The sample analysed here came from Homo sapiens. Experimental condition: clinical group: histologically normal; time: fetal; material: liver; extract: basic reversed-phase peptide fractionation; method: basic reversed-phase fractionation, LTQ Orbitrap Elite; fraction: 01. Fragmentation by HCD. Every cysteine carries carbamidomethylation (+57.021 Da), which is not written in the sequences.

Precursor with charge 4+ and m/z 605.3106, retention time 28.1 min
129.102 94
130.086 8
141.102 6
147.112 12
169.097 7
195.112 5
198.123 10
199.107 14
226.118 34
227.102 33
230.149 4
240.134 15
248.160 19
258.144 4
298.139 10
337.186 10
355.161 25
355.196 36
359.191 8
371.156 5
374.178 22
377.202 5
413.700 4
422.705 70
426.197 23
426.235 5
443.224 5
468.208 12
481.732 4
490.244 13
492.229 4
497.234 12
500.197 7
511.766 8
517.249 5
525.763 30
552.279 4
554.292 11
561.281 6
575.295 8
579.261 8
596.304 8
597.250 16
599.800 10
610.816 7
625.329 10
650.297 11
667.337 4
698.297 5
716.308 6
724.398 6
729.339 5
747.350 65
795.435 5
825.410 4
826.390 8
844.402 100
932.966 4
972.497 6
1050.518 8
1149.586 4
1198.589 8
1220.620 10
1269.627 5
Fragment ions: y_1-H2O (129.102), y_1-NH3 (130.086), AP-CO internal (141.102), y_1 (147.112), AP internal (169.097), PP internal (195.112), a_2 (198.123), PE-CO internal (199.107), b_2 (226.118), PE internal (227.102), y_2-H2O (230.149), EK-H2O internal (240.134), y_2 (248.160), EK internal (258.144), APE internal (298.139), PEK-H2O internal (337.186), b_3 (355.161), PEK internal (355.196), y_3-H2O (359.191), PASD internal (371.156), y_7^2 (374.178), y_3 (377.202), y_8-H2O^2 (413.700), y_8^2 (422.705), b_4 (426.197), EAKP internal (426.235), PPASD internal (468.208), b_9-NH3^2 (481.732), b_9^2 (490.244), y_4 (492.229), PQEAA internal (497.234), PASDE internal (500.197), b_10-NH3^2 (517.249), b_10^2 (525.763), b_5 (554.292), b_11^2 (575.295), y_5 (579.261), PQEAAV internal (596.304), PPASDE internal (597.250), y_11^2 (599.800), b_12^2 (610.816), y_6 (650.297), y_7-H2O (729.339), y_7 (747.350), y_8-H2O (826.390), y_8 (844.402), y_18^2 (932.966), y_9 (972.497), b_10 (1050.518), b_11 (1149.586), y_11 (1198.589), b_12 (1220.620), y_12 (1269.627)
Candidate: PQEAKPQEAAVAPEKPPASDETK
Certainty: secure, 99%
Alternative assignments: none in contention
Calculated mass: 2417.2074 Da
Protein's organism: Homo sapiens
Precursor neutral mass: 2417.213 Da
Residues whose order the peaks leave open: P1-Q2, P6-A9, P13-E14